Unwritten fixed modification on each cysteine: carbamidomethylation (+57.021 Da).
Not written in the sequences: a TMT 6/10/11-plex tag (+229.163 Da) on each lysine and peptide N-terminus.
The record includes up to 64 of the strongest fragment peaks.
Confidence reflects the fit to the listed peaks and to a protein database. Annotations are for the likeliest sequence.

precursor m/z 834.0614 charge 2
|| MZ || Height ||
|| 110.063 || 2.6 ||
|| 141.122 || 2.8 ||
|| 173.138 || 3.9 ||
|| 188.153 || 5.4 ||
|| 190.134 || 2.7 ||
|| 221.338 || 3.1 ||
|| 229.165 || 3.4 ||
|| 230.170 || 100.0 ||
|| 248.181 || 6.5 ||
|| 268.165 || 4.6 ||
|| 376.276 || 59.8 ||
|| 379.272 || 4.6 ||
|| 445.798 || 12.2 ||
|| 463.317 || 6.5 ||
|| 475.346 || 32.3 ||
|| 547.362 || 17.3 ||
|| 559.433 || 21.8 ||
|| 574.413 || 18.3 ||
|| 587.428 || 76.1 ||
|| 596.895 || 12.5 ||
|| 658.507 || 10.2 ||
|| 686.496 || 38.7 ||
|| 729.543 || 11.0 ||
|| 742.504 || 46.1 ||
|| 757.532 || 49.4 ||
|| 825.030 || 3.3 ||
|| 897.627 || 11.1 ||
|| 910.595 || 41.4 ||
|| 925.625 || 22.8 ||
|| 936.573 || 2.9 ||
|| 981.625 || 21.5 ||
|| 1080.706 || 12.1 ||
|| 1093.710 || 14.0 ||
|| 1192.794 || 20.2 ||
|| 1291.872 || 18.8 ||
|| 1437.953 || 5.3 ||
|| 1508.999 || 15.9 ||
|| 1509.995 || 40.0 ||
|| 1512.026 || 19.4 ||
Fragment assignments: 230.17 cleaved tag, 268.17 VAP internal, 376.28 y1, 463.32 b5++, 475.35 y2, 547.36 b7++, 559.43 a1, 574.41 y3, 587.43 b1, 596.90 b8++, 658.51 a2, 686.50 b2, 729.54 a3, 742.50 y5, 757.53 b3, 897.63 a5, 910.60 y7, 925.63 b5, 981.63 y8, 1080.71 y9, 1093.71 b7, 1192.79 b8
Best candidate: KVAPAPAVVK
Conf.: 0.99
Modified residues: only the fixed ones | Chemical formula: C70[13C]12H142N15[15N]3O17 | Matched intensity: 81% | Cleavages seen: 7 of 9 | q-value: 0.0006 | Protein: Large ribosomal subunit protein eL8 (RPL7A, P62424) | Position in protein: 11-20

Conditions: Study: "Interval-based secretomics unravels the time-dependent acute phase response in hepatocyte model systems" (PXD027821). Species: Homo sapiens. Conditions of this sample: material: secretome (cell culture supernatant). Digestion protease: trypsin. The spectra were recorded on Q Exactive.